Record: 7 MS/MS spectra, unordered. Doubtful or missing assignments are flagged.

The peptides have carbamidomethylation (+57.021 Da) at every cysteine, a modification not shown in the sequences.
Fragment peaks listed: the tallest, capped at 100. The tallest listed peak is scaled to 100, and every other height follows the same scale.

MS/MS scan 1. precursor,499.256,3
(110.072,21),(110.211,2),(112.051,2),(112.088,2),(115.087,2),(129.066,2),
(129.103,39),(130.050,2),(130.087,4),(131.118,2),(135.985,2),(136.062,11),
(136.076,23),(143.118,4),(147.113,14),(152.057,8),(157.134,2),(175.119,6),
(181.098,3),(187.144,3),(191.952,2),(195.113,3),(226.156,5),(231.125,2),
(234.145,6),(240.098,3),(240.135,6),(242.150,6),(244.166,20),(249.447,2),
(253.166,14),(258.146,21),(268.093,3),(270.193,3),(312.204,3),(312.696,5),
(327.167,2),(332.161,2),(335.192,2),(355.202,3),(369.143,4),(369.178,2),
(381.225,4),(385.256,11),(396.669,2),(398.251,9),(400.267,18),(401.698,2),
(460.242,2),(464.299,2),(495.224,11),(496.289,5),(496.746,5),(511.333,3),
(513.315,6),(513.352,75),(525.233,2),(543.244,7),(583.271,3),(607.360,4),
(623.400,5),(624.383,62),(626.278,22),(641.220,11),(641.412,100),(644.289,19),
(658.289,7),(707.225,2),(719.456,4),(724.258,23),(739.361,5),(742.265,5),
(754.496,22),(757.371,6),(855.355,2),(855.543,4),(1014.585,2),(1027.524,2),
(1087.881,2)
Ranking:
1) KES[Phospho]SETLQLRPK (confidence 70%)
2) KESS[Phospho]ETLQLRPK (confidence 25%)
The peaks do not settle the modification site.
Peak identities for the leading candidate: imm(R-NH3) (112.088); y1-H2O (129.103); y1-NH3 (130.087); y1 (147.113); y2-H2O (226.156); b2-H2O (240.135); LQ internal (242.150); y2 (244.166); b2 (258.146); LR internal (270.193); y5-NH3²⁺ (312.696); b3-H3PO4 (327.167); QLR internal (398.251); y3 (400.267); LQLR internal (511.333); y4 (513.352); b5-H3PO4 (543.244); y5-NH3 (624.383); b5 (641.220); y5 (641.412); b6-H3PO4 (644.289); b6-H2O (724.258); b6 (742.265); y6 (754.496); b7-H3PO4 (757.371); b7 (855.355); y7 (855.543)

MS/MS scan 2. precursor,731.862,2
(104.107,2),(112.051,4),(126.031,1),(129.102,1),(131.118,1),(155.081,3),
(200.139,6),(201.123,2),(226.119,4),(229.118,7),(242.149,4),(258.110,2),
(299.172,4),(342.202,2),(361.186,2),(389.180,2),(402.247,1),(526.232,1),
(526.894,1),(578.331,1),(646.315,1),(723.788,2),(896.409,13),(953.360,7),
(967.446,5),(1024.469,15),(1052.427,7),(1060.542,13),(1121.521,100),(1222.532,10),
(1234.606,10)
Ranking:
1) IDLPGAYSEDNIR (confidence 99%)
Modified residues: none; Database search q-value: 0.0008
Peak identities: PG internal (155.081); a2 (201.123); PGA internal (226.119); b2 (229.118); b3 (342.202); PGAY internal (389.180); y3 (402.247); y5 (646.315); y7 (896.409); y8 (967.446); y9 (1024.469); y10 (1121.521); y11 (1234.606)

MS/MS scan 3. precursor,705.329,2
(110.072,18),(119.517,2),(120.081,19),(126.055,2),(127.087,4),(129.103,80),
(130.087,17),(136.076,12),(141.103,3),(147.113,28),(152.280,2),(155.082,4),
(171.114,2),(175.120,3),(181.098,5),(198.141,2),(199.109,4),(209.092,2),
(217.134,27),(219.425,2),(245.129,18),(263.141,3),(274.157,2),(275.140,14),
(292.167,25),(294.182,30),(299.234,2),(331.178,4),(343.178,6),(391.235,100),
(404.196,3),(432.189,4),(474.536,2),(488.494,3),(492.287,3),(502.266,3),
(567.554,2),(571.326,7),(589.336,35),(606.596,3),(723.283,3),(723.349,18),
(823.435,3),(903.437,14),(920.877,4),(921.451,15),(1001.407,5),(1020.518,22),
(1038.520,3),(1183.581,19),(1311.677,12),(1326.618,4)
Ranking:
1) KYS[Phospho]QSFPTPFK (confidence 95%)
2) KYSQS[Phospho]FPTPFK (confidence 5%)
The peaks do not settle the modification site.
Modified residues: phosphorylation on S3
Peak identities for the leading candidate: imm(F) (120.081); y1-H2O (129.103); y1-NH3 (130.087); imm(Y) (136.076); y1 (147.113); PT-CO internal (171.114); PT-H2O internal (181.098); PT internal (199.109); FP-CO internal (217.134); FP internal (245.129); b2-H2O (274.157); b2-NH3 (275.140); b2 (292.167); y2 (294.182); y3 (391.235); y4 (492.287); y5-H2O (571.326); y5 (589.336); b6-H3PO4 (723.349); y7 (823.435); b8-H3PO4 (921.451); b8-H2O (1001.407); y9-H3PO4 (1020.518); y10-H3PO4 (1183.581)

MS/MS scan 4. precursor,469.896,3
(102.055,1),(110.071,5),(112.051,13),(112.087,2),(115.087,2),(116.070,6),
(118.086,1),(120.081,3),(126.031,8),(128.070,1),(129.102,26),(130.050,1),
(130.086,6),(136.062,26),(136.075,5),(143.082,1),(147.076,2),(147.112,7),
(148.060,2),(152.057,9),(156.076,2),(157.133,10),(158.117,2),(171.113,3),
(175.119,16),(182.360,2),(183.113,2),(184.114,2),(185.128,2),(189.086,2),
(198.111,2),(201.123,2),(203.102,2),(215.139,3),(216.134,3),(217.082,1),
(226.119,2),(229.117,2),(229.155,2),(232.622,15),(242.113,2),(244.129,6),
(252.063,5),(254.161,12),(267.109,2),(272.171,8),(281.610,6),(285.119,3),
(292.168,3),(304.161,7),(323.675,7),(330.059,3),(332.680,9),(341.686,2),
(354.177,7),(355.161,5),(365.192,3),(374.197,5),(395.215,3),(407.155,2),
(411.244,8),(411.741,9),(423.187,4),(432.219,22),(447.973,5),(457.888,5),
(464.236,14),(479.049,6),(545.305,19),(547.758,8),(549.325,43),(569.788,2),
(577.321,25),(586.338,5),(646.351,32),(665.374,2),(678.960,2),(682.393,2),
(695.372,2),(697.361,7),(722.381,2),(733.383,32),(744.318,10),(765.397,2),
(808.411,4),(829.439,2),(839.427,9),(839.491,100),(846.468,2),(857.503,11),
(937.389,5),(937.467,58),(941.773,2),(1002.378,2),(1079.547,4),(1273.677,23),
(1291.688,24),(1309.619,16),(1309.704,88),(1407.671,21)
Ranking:
1) RTHS[Phospho]LSTIQER (confidence 99%)
Modified residues: phosphorylation on S4; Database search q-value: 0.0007
Peak identities: imm(E) (102.055); imm(H) (110.071); imm(R-NH3) (112.087); y1 (175.119); b3²⁺ (198.111); b4-H3PO4²⁺ (232.622); b4²⁺ (281.610); y2 (304.161); y5²⁺ (323.675); b6-H3PO4²⁺ (332.680); b3 (395.215); b7-H2O²⁺ (423.187); y3 (432.219); b4-H3PO4 (464.236); y4 (545.305); b5-H3PO4 (577.321); y5 (646.351); y6 (733.383); b6-H2O (744.318); b7-H3PO4 (765.397); y7-NH3 (829.439); y7 (846.468); parent (1407.671)

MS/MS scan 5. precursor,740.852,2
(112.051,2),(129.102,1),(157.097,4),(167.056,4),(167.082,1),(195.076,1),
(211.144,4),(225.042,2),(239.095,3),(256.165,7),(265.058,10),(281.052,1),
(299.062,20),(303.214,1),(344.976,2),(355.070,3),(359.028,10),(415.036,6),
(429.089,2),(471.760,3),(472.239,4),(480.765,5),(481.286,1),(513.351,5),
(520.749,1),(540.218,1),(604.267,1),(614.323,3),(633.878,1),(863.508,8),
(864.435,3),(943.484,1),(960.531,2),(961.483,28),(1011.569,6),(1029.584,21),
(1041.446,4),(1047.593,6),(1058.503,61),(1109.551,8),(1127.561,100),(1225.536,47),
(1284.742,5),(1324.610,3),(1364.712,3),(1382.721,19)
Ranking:
1) GVVPS[Phospho]PPSS[Phospho]PIRK (confidence 85%)
2) GVVPS[Phospho]PPS[Phospho]SPIRK (confidence 15%)
The peaks do not settle the modification site.
Modified residues: phosphorylation on S5 and phosphorylation on S9; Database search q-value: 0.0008
Peak identities for the leading candidate: a2 (129.102); b2 (157.097); PI internal (211.144); b3 (256.165); PS[Phospho] internal (265.058); y2 (303.214); y8-H2O²⁺ (472.239); y4 (513.351); y10-H2O²⁺ (604.267); y8-H3PO4 (863.508); y7 (864.435); y8-H2O (943.484); y8 (961.483); y10-H3PO4 (1127.561); y10 (1225.536); y11 (1324.610)

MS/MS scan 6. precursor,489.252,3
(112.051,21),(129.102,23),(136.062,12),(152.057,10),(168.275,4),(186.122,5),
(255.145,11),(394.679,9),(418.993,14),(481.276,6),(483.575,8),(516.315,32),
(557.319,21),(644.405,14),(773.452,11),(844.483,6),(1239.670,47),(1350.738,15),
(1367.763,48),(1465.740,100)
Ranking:
1) KGS[Phospho]PTAAEKDILR (confidence 99%)
Modified residues: phosphorylation on S3; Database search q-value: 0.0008
Peak identities: b2 (186.122); b3-H3PO4 (255.145); parent-NH3³⁺ (483.575); y4 (516.315); y10²⁺ (557.319); y5 (644.405); y6 (773.452); y7 (844.483); y12-H3PO4 (1239.670); parent (1465.740)

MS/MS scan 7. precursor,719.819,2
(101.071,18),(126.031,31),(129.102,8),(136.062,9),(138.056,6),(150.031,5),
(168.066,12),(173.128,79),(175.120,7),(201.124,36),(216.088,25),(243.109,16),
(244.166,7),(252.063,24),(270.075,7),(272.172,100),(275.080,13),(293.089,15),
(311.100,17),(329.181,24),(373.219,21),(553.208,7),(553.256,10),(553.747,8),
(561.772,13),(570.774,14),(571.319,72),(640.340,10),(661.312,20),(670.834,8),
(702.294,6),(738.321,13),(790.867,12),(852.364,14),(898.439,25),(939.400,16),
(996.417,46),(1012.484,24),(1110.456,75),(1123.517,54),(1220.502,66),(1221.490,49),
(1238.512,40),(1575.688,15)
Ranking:
1) TVQNGSNS[Phospho]PTTPR (confidence 99%)
Modified residues: phosphorylation on S8; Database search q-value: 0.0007
Peak identities: imm(Q) (101.071); a2 (173.128); y1 (175.120); b2 (201.124); QN internal (243.109); y2 (272.172); b3 (329.181); y3 (373.219); y11-H3PO4²⁺ (570.774); y5 (571.319); y6-H3PO4 (640.340); parent-H3PO4²⁺ (670.834); y6 (738.321); y7 (852.364); y9-H3PO4 (898.439); y8 (939.400); y9 (996.417); y10-H3PO4 (1012.484); y10 (1110.456); y11-H2O (1220.502); y11-NH3 (1221.490); y11 (1238.512)

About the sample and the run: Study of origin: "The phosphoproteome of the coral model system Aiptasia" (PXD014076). The analysed material came from Exaiptasia diaphana. Proteins were digested with trypsin. Fragments with a clear isotope pattern were recalculated as singly charged ions.